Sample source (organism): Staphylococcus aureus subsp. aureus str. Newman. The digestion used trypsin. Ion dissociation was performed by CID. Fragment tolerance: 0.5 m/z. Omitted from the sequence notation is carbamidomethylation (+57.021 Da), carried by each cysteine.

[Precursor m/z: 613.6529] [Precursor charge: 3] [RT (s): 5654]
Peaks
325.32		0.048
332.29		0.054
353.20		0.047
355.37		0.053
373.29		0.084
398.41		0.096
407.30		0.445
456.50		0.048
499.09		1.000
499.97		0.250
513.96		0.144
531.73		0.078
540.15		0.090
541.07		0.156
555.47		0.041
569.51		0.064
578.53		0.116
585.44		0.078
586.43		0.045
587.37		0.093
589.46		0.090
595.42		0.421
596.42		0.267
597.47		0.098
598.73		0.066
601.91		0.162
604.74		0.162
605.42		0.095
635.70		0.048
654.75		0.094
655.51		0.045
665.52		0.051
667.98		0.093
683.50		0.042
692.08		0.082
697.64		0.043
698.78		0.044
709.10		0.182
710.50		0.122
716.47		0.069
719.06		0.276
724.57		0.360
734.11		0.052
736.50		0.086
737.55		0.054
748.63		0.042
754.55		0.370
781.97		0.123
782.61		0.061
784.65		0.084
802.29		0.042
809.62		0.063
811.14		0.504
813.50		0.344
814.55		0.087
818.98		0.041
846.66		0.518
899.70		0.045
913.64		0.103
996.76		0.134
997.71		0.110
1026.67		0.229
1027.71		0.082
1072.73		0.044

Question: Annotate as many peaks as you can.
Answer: 332.29 (b3+) | 373.29 (y3+) | 407.30 (y7++) | 513.96 (b9++) | 587.37 (y5+) | 589.46 (y10++) | 654.75 (y11++) | 716.47 (y6+) | 719.06 (y12++) | 734.11 (b13++) | 754.55 (y13++) | 784.65 (b14++) | 811.14 (y14++) | 813.50 (y7+) | 814.55 (y7+ M+1) | 846.66 (y15++) | 913.64 (b8+) | 1026.67 (b9+) | 1027.71 (b9+ M+1)

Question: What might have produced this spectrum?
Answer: FALAQMDK(+8.01)LPEDVTSR(+10.01)
Estimated probability: 0.99
Other contenders: n/a

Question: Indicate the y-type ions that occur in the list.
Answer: y3, y5, y6, y7, y10, y11, y12, y13, y14 and y15.

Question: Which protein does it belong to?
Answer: Uncharacterized protein (NWMN_0882, A0A0H3KBW6), residues 118 to 133.

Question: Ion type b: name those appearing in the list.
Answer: b3, b8, b9, b13 and b14.

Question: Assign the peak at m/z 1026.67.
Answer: The identity of the m/z 1026.67 peak is b9+: the first 9 residues (FALAQMDKL), charge 1+.